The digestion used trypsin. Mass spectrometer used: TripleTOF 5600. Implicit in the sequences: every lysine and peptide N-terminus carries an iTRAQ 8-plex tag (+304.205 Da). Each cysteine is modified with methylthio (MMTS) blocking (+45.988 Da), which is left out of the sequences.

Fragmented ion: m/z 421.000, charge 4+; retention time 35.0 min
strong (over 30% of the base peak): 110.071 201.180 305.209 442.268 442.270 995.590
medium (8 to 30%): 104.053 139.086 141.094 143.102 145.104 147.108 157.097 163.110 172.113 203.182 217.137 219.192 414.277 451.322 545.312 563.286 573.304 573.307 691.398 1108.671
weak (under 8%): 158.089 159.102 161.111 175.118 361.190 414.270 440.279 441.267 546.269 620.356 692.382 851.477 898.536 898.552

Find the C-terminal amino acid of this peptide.
Lysine, K.

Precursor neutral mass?
1679.971 Da, the result of (m/z minus 1.00728) times 4.

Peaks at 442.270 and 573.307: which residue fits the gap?
The spacing of 131.037 matches methionine (M), whose residue mass is 131.040.

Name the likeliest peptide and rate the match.
- HMLPSGFRK | very high

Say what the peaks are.
y(1) +K at 451.322, y(5) at 898.536, y(6) +P at 995.590, y(7) +L at 1108.671, y(8)(2+) +M at 620.356, b(1) +H at 442.270, b(2) +M at 573.307, a(1) at 414.277, a(2) at 545.312, imm. M at 104.053, imm. H at 110.071, tag ion at 305.209

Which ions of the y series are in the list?
y1, y5, y6, y7 and y8.

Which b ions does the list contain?
b1 and b2.